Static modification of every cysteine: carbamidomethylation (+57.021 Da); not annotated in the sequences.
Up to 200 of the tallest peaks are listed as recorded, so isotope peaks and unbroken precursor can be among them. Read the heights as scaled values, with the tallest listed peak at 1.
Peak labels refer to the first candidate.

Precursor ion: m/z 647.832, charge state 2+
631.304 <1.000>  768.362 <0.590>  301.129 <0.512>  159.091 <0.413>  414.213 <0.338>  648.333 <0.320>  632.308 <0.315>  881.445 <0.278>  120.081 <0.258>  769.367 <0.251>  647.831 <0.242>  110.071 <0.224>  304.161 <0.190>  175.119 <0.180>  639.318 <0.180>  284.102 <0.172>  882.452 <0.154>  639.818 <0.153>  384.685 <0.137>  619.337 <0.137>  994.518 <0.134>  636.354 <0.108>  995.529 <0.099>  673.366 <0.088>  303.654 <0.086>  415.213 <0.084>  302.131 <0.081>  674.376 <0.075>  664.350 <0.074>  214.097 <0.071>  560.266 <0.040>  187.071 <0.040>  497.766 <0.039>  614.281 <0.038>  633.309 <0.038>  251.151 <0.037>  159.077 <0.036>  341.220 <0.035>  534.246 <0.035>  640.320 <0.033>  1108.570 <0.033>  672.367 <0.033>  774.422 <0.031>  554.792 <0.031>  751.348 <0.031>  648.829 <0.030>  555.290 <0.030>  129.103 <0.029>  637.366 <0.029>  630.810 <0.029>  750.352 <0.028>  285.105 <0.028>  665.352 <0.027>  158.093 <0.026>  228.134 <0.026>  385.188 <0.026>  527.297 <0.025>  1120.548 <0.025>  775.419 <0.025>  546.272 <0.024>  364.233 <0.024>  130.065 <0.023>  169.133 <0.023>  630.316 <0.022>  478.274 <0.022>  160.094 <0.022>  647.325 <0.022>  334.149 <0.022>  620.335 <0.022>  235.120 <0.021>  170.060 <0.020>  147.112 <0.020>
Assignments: 110.071 = imm H, 158.093 = y1-NH3, 159.091 = imm W, 160.094 = imm W iso1, 175.119 = y1, 228.134 = int(NL), 235.120 = int(HP), 251.151 = int(LH), 284.102 = b2-NH3, 285.105 = b2-NH3 iso1, 301.129 = b2, 302.131 = b2 iso1, 304.161 = y2, 341.220 = int(NLL), 364.233 = int(LLH), 384.685 = y6 2+, 385.188 = y6 2+ iso1, 414.213 = b3, 415.213 = b3 iso1, 478.274 = int(NLLH), 497.766 = y8 2+, 527.297 = b4, 534.246 = y4, 546.272 = y9-NH3 2+, 554.792 = y9 2+, 555.290 = y9 2+ iso1, 614.281 = y5-NH3, 631.304 = y5, 632.308 = y5 iso1, 633.309 = y5 iso2, 639.318 = parent-NH3 2+, 639.818 = parent-NH3 2+ iso1, 640.320 = parent-NH3 2+ iso2, 647.831 = parent 2+, 648.333 = parent 2+ iso1, 664.350 = b5, 665.352 = b5 iso1, 750.352 = y6-H2O, 768.362 = y6, 769.367 = y6 iso1, 881.445 = y7, 882.452 = y7 iso1, 994.518 = y8, 995.529 = y8 iso1, 1108.570 = y9, 1120.548 = b9
Likeliest peptide: WNLLHPTEER
Reliability: secure, 99%
Bond coverage: 8 of 9 | Precursor neutral mass: 1293.649 Da | Order not shown by the fragments: T7-E8

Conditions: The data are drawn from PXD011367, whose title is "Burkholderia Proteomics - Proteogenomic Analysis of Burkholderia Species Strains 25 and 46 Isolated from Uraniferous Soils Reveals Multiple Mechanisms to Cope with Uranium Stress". The specimen is from Burkholderia sp. H5.7(2011). Sample details: strain: SRS-46; genome: SAMN08567954; material: cells; treatment: untreated (no uranium); dose: 0 µM uranium; time: 1 day; medium: 4 M medium with 0.04% yeast extract. The digestion used trypsin. Instrument for these spectra: Q Exactive.